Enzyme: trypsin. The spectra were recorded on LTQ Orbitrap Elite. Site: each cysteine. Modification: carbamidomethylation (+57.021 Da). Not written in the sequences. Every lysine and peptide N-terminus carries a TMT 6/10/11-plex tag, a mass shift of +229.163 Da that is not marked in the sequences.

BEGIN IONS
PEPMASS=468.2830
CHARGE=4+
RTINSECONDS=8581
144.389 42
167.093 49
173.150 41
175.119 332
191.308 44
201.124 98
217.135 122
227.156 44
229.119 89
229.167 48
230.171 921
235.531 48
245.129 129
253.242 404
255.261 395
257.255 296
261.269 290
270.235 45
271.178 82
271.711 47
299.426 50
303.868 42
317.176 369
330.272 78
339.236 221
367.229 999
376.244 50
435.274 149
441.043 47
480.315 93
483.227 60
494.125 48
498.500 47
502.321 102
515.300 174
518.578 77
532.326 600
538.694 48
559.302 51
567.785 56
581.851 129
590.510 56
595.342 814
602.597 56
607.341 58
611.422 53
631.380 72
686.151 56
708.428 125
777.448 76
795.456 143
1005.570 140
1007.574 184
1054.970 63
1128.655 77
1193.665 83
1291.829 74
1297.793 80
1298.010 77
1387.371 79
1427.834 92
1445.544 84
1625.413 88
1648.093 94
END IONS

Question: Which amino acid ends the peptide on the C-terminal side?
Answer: Arginine (R)

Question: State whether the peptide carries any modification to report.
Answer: No modifications to list.

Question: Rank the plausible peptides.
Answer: HLDLSWKPFLR
Match confidence: 0.99

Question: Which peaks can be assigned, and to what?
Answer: {"y1": 175.119, "y3": 435.274, "y4": 532.326, "y7^2+": 581.851, "b1": 367.229, "b2": 480.315, "b3": 595.342, "b4": 708.428, "b5": 795.456, "y2-17": 271.178, "y4-17": 515.300, "b5-18": 777.448, "a1": 339.236, "internal LS": 201.124, "internal PF-28": 217.135, "internal LD": 229.119, "internal PF": 245.129, "internal SWK": 631.380, "cleaved tag": 230.171}

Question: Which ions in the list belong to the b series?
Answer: b1, b2, b3, b4 and b5.

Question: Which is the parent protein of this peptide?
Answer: WD repeat-containing protein 63 (MGAL_10B057139, A0A8B6FPZ4), residues 629 to 639.